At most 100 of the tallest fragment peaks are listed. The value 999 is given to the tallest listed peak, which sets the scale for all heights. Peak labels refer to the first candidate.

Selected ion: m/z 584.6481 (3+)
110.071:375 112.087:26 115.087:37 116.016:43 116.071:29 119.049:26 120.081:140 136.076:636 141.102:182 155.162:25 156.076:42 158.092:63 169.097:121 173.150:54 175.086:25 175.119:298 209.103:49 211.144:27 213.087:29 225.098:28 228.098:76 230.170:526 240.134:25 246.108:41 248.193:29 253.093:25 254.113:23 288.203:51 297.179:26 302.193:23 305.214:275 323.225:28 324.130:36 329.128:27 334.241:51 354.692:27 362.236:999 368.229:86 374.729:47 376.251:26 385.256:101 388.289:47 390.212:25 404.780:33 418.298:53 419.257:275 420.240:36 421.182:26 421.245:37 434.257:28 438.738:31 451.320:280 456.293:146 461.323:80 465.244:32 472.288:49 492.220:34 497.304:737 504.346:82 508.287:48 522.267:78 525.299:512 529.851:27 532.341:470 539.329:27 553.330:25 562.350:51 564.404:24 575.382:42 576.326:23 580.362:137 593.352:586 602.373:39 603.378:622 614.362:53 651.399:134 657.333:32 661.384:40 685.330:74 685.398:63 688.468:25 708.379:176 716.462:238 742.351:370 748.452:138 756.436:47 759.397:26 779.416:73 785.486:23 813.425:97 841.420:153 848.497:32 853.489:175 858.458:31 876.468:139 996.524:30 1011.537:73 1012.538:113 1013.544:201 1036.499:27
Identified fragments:
y(1) +K[TMTpro]	451.320
y(2) +E	580.362
y(3) +A	651.399
y(4) +P	748.452
y(4)^2	374.729
b(1) +[TMTpro]-C[Carbamidomethyl]	465.244
b(2) +G	522.267
b(3) +Y	685.330
b(4) +G	742.351
b(5) +V	841.420
y(2)-18	562.350
y(7)-18^2	525.299
a(3)	657.333
a(5)	813.425
precursor^2	876.468
immonium Y	136.076
whole tag	305.214
Likeliest peptide: [TMTpro]-C[Carbamidomethyl]GYGVYPAEK[TMTpro] - near certain
PTMs: a TMTpro tag on the N-terminus, carbamidomethylation on C1 and a TMTpro tag on K10
Precursor error: +0.9 ppm
Bond coverage: 9 of 9
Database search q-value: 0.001
Protein's organism: Homo sapiens
Precursor neutral mass: 1750.922 Da

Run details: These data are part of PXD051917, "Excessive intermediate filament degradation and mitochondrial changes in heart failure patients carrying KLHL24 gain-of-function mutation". Sample source (organism): Homo sapiens. The digest was prepared with trypsin. These are HCD spectra acquired on Orbitrap Exploris 480.